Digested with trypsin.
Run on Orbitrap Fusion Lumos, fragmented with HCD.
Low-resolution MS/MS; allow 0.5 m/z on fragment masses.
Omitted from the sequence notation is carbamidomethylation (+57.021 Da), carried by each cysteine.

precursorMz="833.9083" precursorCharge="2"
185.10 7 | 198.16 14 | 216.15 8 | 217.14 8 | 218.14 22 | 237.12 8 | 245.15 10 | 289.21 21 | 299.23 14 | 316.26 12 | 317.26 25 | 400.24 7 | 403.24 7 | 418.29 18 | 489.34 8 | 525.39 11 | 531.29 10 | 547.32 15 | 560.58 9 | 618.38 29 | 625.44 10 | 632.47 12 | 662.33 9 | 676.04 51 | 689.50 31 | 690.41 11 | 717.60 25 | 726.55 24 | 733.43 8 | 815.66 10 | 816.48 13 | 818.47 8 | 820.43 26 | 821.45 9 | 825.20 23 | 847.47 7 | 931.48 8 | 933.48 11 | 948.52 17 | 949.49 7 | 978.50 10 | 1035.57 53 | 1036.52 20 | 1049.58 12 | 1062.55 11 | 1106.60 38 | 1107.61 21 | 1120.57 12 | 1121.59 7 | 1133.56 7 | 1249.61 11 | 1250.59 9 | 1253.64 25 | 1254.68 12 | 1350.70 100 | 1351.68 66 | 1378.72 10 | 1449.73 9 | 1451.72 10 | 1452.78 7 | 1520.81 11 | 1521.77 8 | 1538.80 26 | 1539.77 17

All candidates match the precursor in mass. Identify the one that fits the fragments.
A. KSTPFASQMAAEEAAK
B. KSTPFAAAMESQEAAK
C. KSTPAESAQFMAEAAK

A fits best.

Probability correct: 99%
Assigned peaks:
m/z 198.16: b2-18
m/z 216.15: b2
m/z 218.14: y2
m/z 289.21: y3 or a3
m/z 299.23: b3-18
m/z 317.26: b3
m/z 400.24: y4-18
m/z 418.29: y4
m/z 525.39: b10^2
m/z 547.32: y5
m/z 618.38: y6
m/z 625.44: b12^2
m/z 632.47: b6
m/z 676.04: y13^2
m/z 689.50: y7
m/z 690.41: y7 13C
m/z 717.60: y14-18^2
m/z 726.55: y14^2
m/z 820.43: y8
m/z 821.45: y8 13C
m/z 825.20: p-18^2
m/z 847.47: b8
m/z 931.48: y9-17
m/z 948.52: y9
m/z 949.49: y9 13C
m/z 978.50: b9
m/z 1035.57: y10
m/z 1036.52: y10 13C
m/z 1049.58: b10
m/z 1106.60: y11
m/z 1107.61: y11 13C
m/z 1120.57: b11
m/z 1121.59: b11 13C
m/z 1249.61: b12
m/z 1250.59: b12 13C
m/z 1253.64: y12
m/z 1254.68: y12 13C
m/z 1350.70: y13
m/z 1351.68: y13 13C
m/z 1378.72: b13
m/z 1449.73: b14
m/z 1451.72: y14
m/z 1452.78: y14 13C
m/z 1520.81: b15
m/z 1538.80: y15
m/z 1539.77: y15 13C